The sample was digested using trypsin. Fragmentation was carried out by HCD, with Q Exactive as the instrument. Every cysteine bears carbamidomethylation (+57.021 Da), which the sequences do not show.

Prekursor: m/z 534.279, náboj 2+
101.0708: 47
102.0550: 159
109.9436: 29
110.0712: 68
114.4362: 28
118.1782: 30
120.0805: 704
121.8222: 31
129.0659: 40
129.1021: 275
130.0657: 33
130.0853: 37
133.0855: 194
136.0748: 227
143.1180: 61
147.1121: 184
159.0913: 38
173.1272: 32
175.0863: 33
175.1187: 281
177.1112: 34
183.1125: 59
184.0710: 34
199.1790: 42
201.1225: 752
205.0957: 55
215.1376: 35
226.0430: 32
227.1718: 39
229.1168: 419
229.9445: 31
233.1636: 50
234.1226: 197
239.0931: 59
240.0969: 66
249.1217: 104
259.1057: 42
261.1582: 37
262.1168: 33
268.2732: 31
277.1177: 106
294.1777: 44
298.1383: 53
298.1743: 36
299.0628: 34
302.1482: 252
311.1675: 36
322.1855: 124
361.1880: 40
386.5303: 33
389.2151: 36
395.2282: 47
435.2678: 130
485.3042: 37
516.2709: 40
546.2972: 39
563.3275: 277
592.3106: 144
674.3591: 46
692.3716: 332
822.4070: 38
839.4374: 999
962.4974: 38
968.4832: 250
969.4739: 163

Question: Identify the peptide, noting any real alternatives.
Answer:
* VEFEQIFR, probability 0.99

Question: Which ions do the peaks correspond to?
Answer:
- Q immonium, 101.0708
- E immonium, 102.0550
- F immonium, 120.0805
- y1, 175.1187
- a2, 201.1225
- b2, 229.1168
- internal IF-CO, 233.1636
- internal EF-CO, 249.1217
- internal EF-H2O, 259.1057
- internal IF, 261.1582
- internal EF, 277.1177
- y2, 322.1855
- internal QIF, 389.2151
- y3, 435.2678
- y4-NH3, 546.2972
- y4, 563.3275
- y5-H2O, 674.3591
- y5, 692.3716
- y6-NH3, 822.4070
- y6, 839.4374
- y7, 968.4832